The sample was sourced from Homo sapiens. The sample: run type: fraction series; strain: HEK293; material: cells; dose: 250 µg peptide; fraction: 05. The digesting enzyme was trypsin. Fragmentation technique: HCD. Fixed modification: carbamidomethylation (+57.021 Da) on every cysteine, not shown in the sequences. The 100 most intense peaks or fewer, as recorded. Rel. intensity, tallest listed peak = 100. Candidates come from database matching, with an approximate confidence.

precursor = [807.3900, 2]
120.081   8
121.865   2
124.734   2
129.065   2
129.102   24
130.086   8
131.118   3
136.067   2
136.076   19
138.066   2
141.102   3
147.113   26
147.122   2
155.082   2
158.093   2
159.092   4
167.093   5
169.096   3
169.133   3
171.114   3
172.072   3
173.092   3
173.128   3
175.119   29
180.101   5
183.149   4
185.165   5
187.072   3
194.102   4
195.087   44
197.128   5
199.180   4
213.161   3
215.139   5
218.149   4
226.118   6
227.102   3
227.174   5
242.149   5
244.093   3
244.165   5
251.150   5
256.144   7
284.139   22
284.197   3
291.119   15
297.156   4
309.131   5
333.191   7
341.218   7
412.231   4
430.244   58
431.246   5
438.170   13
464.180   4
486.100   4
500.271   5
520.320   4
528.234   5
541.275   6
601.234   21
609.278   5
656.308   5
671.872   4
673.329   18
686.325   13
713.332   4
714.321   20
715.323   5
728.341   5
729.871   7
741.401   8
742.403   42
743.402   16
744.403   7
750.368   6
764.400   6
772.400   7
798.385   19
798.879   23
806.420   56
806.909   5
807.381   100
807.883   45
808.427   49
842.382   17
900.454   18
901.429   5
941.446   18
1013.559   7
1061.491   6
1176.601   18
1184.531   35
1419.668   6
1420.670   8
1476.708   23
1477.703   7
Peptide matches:
* HGNQ[Deamidated]YIQVNEPWK | probable
Mods: deamidation on Q4
Chemical formula: C73H104N20O22
Bond coverage: 11 of 12
Source protein: Methionine--tRNA ligase, cytoplasmic (MARS1, P56192)
Location: 714-726
Protein's organism: Homo sapiens
Precursor neutral mass: 1612.765 Da
Order not shown by the fragments: N9-E10
Fragment annotation:
129.102: y1-H2O
130.086: y1-NH3
136.076: imm(Y)
147.113: y1
159.092: imm(W)
167.093: a2
172.072: GN internal
195.087: b2
227.102: EP internal
242.149: IQ internal
244.093: NQ[Deamidated] internal
256.144: PW-CO internal
284.139: PW internal
291.119: b3-H2O
309.131: b3
333.191: y2
341.218: IQV internal
412.231: y3-H2O
430.244: y3
431.246: y3 13C
438.170: b4
464.180: GNQ[Deamidated]Y internal
541.275: y4-H2O
601.234: b5
656.308: y5-NH3
673.329: y5
686.325: a6
714.321: b6
715.323: b6 13C
772.400: y6
798.385: p-H2O(2+)
798.879: p-NH3(2+)
842.382: b7
900.454: y7
941.446: b8
1176.601: y9
1184.531: b10
1476.708: y12
1477.703: y12 13C